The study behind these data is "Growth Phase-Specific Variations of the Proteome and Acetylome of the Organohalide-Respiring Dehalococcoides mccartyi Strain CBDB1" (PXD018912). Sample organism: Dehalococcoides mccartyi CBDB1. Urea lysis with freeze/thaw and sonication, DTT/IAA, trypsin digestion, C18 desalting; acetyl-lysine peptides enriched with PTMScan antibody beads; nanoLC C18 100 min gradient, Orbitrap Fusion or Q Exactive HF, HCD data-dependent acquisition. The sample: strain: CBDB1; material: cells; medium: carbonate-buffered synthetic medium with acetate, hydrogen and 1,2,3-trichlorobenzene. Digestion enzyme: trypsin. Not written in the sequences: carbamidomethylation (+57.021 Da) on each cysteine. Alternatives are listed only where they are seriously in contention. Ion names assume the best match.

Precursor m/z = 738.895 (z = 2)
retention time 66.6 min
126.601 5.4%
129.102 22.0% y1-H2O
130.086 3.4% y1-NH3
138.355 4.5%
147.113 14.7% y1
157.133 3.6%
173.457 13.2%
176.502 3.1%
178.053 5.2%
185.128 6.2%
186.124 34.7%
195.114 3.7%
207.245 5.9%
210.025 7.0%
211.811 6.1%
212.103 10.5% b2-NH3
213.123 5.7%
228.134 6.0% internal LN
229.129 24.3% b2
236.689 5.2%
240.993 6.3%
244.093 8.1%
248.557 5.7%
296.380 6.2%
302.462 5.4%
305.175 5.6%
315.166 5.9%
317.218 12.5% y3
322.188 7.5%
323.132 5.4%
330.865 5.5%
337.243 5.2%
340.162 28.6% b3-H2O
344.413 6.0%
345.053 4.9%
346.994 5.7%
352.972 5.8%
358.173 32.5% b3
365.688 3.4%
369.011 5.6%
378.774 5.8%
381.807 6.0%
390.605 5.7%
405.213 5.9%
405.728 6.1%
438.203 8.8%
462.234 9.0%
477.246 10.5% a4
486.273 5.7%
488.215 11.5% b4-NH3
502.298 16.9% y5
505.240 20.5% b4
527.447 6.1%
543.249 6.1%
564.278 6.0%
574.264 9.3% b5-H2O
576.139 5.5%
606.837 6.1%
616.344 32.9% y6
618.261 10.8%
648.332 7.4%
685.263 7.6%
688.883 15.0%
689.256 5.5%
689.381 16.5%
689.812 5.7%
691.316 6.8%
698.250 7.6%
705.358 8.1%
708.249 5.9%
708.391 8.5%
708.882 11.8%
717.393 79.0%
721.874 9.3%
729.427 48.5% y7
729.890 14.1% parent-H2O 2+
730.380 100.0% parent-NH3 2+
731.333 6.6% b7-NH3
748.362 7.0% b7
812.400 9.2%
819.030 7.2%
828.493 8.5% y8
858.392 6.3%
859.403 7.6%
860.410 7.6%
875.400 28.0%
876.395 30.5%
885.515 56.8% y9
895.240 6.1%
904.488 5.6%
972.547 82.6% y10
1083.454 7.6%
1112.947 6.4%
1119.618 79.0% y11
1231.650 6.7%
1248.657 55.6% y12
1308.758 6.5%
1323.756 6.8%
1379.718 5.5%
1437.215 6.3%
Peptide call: GK[Carbamyl]EFSGVLNGQGLK
Reliability: toss-up, 60%
Close rivals: [Carbamyl]-GKEFSGVLNGQGLK (long shot, 25%)
Positional isomers that this scan does not fully resolve.
Source protein: 6,7-dimethyl-8-ribityllumazine synthase (ribH, Q3ZY85); Protein positions: 2-15; Species: Dehalococcoides mccartyi; Observed mass: 1475.775 Da